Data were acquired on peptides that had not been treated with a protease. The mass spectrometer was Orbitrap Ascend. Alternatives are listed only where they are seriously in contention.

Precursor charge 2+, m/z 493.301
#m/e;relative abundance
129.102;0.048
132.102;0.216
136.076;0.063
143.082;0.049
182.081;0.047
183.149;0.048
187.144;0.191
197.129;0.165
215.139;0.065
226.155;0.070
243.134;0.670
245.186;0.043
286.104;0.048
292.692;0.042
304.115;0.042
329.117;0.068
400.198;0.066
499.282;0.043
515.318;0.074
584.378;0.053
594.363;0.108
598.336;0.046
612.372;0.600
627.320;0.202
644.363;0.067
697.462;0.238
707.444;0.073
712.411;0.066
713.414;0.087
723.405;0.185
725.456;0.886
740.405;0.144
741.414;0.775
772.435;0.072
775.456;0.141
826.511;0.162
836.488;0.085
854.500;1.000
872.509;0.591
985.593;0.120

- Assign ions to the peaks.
  y1 = 132.102, a2 = 183.149, int PK = 226.155, y2-H2O = 243.134, a6 = 584.378, b6-H2O = 594.363, b6 = 612.372, a7 = 697.462, b7-H2O = 707.444, b7 = 725.456, y7 = 775.456, b8-H2O = 836.488, b8 = 854.500, y8 = 872.509, precursor = 985.593

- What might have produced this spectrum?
  1) LPKTTALEL: 98%

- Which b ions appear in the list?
  b6, b7 and b8.

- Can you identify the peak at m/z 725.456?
  Ion b7 is the peak at m/z 725.456: the first 7 residues (LPKTTAL), charge 1+.

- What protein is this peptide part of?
  Protein SON (SON, P18583), residues 364 to 372.